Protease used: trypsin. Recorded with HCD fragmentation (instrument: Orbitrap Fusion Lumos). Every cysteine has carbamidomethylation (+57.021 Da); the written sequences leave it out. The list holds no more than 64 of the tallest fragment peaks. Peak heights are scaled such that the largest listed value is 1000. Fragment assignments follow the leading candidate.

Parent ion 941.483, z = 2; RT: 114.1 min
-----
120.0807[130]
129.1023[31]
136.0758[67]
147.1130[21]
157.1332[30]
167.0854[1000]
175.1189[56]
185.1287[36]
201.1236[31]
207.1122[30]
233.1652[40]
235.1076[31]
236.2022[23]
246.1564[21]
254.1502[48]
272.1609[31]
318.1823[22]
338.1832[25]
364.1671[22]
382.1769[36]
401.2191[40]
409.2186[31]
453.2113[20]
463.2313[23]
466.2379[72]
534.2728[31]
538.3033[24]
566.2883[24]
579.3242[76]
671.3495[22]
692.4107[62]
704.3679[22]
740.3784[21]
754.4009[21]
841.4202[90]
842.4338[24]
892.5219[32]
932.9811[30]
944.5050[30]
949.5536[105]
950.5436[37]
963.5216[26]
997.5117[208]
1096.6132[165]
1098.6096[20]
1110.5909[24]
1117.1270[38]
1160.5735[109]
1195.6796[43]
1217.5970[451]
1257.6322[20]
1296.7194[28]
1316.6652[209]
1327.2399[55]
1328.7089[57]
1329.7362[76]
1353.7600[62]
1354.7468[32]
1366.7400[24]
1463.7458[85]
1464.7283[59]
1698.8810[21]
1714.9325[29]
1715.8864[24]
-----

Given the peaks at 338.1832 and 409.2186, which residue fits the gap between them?
The gap comes to 71.0354. The residue that fits is alanine (A), residue mass 71.0371.

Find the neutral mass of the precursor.
Computed: 1880.951 Da. Method: (m/z − 1.00728) × 2.

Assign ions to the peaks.
120.08 -> imm. F | 136.08 -> imm. Y | 157.13 -> a2+ | 175.12 -> y1+ | 185.13 -> b2+ | 254.15 -> b3-H2O+ | 272.16 -> b3+ | 338.18 -> y2+ | 364.17 -> SFF-H2O internal | 382.18 -> SFF internal | 401.22 -> b4-H2O+ | 409.22 -> y3+ | 538.30 -> a5+ | 566.29 -> b5+ | 704.37 -> b7-H2O+ | 740.38 -> y6+ | 841.42 -> y7+ | 932.98 -> precursor-NH3++ | 997.51 -> y9+ | 1160.57 -> y10+ | 1217.60 -> y11+ | 1316.67 -> y12+ | 1463.75 -> y13+

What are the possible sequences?
ALSFFVGYGVTLSMAYR
Confidence: almost certain

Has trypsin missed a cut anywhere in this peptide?
No site was missed.

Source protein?
Microsomal glutathione S-transferase 1 (MGST1, P10620), residues 131 to 147.